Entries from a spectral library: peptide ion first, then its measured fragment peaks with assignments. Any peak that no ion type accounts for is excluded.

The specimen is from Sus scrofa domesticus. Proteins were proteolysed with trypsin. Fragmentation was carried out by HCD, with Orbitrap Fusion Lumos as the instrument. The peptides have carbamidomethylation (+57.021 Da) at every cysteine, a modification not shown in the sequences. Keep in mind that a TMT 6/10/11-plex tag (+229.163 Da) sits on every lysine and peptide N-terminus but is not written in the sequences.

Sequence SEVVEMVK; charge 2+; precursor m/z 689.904
230.170	100	whole tag
289.207	3	a1+
317.202	7	b1+
359.213	4	y4-H2O++
376.275	29	y1+
418.250	7	a2+
446.244	23	b2+
475.344	7	y2+
517.318	7	a3+
545.313	20	b3+
606.384	9	y3+
644.381	13	b4+
735.425	6	y4+
745.429	4	a5+
773.423	20	b5+
834.493	6	y5+
904.463	10	b6+
1003.529	4	b7+
Confidence: confident, 99%

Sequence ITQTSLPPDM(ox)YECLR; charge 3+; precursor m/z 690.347
136.075	11	Y immonium
175.119	21	y1+
230.170	100	whole tag
288.202	12	y2+
310.139	8	PPD internal
315.259	22	a1+
343.254	39	b1+
426.291	9	b2-H2O+
444.302	27	b2+
448.233	14	y3+
544.365	8	a3+
566.758	13	y9-CH4SO++
572.360	28	b3+
577.276	8	y4+
598.757	9	y9++
645.411	8	a4+
655.397	14	b4-H2O+
673.408	35	b4+
732.445	19	a5+
740.339	16	y5+
742.429	41	b5-H2O+
760.440	54	b5+
823.375	47	y6-CH4SO+
845.529	10	a6+
873.524	7	b6+
938.402	34	y7-CH4SO+
1035.454	60	y8-CH4SO+
1099.452	9	y8+
1132.507	32	y9-CH4SO+
Confidence: confident, 99%

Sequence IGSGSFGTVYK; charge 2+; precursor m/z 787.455
120.081	3	F immonium
136.076	5	Y immonium
230.170	100	whole tag
315.259	14	a1+
343.254	14	b1+
376.276	23	y1+
400.276	4	b2+
487.308	3	b3+
539.339	9	y2+
544.329	4	b4+
603.366	3	a5+
631.361	6	b5+
638.407	3	y3+
750.434	3	a6+
778.431	2	b6+
796.476	2	y5+
835.451	5	b7+
908.503	3	a8+
909.506	3	a8+ M+1
936.498	5	b8+
Confidence: confident, 99%

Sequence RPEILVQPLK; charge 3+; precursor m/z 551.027
227.102	4	PE internal
228.134	4	VQ internal
230.170	55	whole tag
293.709	5	y3++
306.687	66	b3++
363.229	21	b4++
376.275	87	y1+
386.271	11	b1+
419.771	55	b5++
469.305	30	b6++
489.359	46	y2+
533.333	28	b7++
545.352	7	precursor-NH3+++
586.412	100	y3+
595.339	20	b3-NH3+
612.366	16	b3+
696.458	7	y4-H2O+
697.445	31	y4-NH3+
708.423	20	b4-NH3+
714.471	5	y4+
725.449	20	b4+
810.538	25	a5+
821.507	16	b5-NH3+
838.533	41	b5+
909.606	31	a6+
937.601	23	b6+
1037.664	14	a7+
1065.659	12	b7+
Confidence: confident, 99%